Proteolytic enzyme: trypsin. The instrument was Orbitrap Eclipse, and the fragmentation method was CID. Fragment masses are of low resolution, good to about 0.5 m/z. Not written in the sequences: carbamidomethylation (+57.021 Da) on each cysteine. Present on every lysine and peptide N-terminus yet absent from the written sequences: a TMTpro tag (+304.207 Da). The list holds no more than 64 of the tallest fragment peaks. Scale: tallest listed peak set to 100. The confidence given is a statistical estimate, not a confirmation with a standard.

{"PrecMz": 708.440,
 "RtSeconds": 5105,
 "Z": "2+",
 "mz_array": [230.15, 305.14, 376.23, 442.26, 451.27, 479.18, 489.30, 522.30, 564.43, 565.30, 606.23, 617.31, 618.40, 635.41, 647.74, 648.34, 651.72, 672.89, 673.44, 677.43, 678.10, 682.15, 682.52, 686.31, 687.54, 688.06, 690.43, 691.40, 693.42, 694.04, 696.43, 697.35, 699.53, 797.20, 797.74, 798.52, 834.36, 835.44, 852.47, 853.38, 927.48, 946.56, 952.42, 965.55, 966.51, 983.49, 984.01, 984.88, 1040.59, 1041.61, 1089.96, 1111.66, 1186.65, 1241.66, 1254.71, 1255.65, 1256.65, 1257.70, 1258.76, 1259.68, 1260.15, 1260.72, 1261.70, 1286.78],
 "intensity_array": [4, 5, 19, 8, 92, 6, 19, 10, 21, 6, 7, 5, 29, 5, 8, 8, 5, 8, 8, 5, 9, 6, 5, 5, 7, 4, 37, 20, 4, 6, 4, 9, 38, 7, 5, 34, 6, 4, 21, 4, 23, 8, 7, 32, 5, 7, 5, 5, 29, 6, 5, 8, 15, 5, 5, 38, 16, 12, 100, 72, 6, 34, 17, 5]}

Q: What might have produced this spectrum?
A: ALESFLK - 95%

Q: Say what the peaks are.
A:
| m/z | ion |
|---|---|
| 376.23 | b1 |
| 451.27 | y1 |
| 489.30 | b2 |
| 564.43 | y2 |
| 565.30 | y2 isotope |
| 618.40 | b3 |
| 677.43 | a4 |
| 693.42 | y3-H2O |
| 699.53 | p-H2O^2 |
| 798.52 | y4 |
| 834.36 | b5-H2O |
| 852.47 | b5 |
| 853.38 | b5 isotope |
| 927.48 | y5 |
| 965.55 | b6 |
| 966.51 | b6 isotope |
| 1040.59 | y6 |
| 1041.61 | y6 isotope |

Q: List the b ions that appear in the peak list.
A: b1, b2, b3, b5 and b6.

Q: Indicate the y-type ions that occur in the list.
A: y1, y2, y4, y5 and y6.

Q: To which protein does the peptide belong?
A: Sporulation-specific cell division protein SsgB (KY5_1324, A0A291Q408), residues 103 to 109.